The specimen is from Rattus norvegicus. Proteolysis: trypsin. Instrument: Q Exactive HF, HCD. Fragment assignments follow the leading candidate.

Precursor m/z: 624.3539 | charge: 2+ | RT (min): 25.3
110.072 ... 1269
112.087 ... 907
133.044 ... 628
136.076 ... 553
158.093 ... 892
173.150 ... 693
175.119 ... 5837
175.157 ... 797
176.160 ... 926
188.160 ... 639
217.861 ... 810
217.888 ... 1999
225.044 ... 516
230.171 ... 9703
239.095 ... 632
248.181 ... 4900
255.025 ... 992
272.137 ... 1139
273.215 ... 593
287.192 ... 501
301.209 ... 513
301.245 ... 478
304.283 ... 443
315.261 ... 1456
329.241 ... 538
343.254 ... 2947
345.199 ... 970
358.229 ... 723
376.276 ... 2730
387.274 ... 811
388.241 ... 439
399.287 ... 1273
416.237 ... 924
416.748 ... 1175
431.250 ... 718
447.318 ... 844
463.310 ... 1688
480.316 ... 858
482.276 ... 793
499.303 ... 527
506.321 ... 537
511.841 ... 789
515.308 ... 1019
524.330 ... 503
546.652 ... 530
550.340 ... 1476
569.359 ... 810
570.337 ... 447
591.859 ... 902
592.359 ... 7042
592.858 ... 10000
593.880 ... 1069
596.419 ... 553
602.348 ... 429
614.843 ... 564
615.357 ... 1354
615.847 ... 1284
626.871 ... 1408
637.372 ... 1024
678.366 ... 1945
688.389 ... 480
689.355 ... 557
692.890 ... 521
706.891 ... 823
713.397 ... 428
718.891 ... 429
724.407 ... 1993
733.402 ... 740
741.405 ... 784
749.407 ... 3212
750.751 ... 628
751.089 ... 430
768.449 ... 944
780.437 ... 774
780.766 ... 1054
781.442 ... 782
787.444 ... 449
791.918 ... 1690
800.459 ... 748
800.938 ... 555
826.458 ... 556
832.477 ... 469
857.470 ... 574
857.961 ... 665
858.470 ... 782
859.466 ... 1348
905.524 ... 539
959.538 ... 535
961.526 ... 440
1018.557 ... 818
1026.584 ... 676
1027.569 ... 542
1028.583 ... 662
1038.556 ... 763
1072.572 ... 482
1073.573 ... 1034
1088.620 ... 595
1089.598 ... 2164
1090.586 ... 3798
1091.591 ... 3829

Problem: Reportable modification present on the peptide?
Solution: Yes. Reportable: a TMT 6/10/11-plex tag on the N-terminus.

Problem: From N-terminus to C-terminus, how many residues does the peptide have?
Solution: Residues: 9.

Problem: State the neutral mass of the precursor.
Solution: 1246.693 Da, from (m/z − 1.00728) × 2.

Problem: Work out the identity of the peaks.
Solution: 112.087 = immonium R-17; 136.076 = immonium Y; 158.093 = y1-17; 175.119 = y1; 230.171 = tag ion; 272.137 = y2-17; 287.192 = b1; 388.241 = a2; 416.237 = b2; 482.276 = y4-17; 499.303 = y4; 515.308 = b3; 570.337 = y5; 615.357 = precursor-18^2; 615.847 = precursor-17^2; 678.366 = b4; 733.402 = y6; 749.407 = b5; 832.477 = y7; 959.538 = b7; 961.526 = y8; 1073.573 = b8

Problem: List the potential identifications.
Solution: [+229.1629]-GEVYAPINR
Probability: 99%